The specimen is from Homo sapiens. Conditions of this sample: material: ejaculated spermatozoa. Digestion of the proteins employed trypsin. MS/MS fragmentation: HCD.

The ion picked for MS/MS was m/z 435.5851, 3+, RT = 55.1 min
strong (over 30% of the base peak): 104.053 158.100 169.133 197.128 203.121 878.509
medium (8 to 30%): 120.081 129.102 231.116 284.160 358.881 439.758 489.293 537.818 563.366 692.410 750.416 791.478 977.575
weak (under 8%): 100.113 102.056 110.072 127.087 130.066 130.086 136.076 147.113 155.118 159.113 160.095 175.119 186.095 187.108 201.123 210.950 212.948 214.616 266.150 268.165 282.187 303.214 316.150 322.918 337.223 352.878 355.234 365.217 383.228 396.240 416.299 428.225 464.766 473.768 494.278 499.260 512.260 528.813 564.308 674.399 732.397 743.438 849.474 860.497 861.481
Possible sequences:
- MVPVSVEFIRK (99%)
Mods: none
Calculated mass: 1303.7322 Da
Precursor mass error: +1.0 ppm
Bonds covered: 9 of 10
Source protein: Dynein axonemal heavy chain 7 (DNAH7, Q8WXX0)
Position in protein: 1789-1799
Observed mass: 1303.733 Da
Fragment annotation:
immonium E: 102.056
immonium M: 104.053
immonium F: 120.081
y1-H2O: 129.102
y1-NH3: 130.086
y1: 147.113
internal VS-CO: 159.113
internal VP-CO: 169.133
internal VS: 187.108
internal VP: 197.128
a2: 203.121
b2: 231.116
internal PVS-H2O: 266.150
y4 2+: 282.187
internal PVS: 284.160
y2: 303.214
internal SVE: 316.150
y9 3+: 358.881
internal VPVS: 383.228
y6 2+: 396.240
y3: 416.299
y7 2+: 439.758
y8 2+: 489.293
y9-H2O 2+: 528.813
y9 2+: 537.818
y4: 563.366
y5-H2O: 674.399
y5: 692.410
y6: 791.478
y7-H2O: 860.497
y7-NH3: 861.481
y7: 878.509
y8: 977.575